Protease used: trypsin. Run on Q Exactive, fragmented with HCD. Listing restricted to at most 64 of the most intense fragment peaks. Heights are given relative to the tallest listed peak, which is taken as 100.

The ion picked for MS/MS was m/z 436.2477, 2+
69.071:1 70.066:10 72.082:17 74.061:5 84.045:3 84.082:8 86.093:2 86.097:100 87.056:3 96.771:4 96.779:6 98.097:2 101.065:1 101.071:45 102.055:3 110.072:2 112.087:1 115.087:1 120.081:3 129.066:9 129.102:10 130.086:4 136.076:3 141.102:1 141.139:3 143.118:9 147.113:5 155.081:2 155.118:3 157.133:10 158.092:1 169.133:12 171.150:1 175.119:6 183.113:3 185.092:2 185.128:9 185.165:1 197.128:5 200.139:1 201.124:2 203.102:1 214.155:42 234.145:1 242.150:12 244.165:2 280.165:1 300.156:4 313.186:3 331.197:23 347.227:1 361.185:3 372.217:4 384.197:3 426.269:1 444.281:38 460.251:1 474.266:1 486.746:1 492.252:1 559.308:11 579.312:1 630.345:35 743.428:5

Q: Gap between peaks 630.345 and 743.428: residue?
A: The gap amounts to 113.083; the matching residue is leucine or isoleucine (L/I) at residue mass 113.084.

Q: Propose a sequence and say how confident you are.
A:
1. [Carbamidomethyl]-AIADLPSK, probability 90%

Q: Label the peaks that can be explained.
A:
70.07,imm P
84.08,imm K-NH3
86.10,imm L/I
101.07,a1
129.07,b1
129.10,y1-H2O
130.09,y1-NH3
147.11,y1
157.13,internal IA-CO
185.09,internal PS
185.13,internal IA
214.16,a2
234.15,y2
242.15,b2
300.16,internal IAD
313.19,b3
331.20,y3
372.22,y7++
426.27,y4-H2O
444.28,y4
559.31,y5
630.35,y6
743.43,y7

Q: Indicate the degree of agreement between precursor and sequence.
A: We calculate m/z 436.2478, so the error is -0.3 ppm.